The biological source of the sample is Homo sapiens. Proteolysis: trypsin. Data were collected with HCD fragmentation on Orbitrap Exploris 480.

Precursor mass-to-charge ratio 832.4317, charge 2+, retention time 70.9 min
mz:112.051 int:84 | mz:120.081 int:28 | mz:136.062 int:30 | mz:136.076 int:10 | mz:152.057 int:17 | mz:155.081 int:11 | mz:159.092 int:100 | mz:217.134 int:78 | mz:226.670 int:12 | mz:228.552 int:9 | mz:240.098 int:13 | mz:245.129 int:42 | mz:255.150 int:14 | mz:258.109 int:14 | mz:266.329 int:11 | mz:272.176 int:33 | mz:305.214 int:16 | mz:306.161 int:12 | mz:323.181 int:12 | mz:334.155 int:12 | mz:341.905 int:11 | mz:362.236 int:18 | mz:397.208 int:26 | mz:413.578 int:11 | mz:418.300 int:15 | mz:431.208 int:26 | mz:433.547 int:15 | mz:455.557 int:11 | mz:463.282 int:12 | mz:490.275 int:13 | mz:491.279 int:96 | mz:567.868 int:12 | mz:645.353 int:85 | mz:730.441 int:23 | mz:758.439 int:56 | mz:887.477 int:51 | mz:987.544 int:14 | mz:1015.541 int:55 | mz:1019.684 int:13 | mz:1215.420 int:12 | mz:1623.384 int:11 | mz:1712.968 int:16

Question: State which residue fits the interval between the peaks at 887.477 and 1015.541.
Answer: They sit 128.064 apart, and that matches glutamine (Q) (residue mass 128.059).

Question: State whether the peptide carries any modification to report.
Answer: Yes, it is modified: a TMTpro tag on the N-terminus.

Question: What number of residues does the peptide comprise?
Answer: 12 residues long.

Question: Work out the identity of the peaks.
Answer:
362.236 b1
491.279 b2
645.353 b4
758.439 b5
887.477 b6
1015.541 b7
463.282 a2
730.441 a5
987.544 a7
155.081 PG internal
217.134 PF-CO internal
240.098 EQ-H2O internal
245.129 PF internal
258.109 EQ internal
306.161 FW-CO internal
334.155 FW internal
397.208 EPGL internal
431.208 PFW internal
120.081 immonium F
159.092 immonium W
305.214 tag ion

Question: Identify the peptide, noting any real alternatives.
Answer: [TMTpro]-GEPGLEQPFWIS (prob. 99%)

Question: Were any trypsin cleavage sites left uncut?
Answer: Zero missed sites.

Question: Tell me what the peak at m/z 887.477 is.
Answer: mz=887.477; ion=b6; description=the first 6 residues (GEPGLE), charge 1+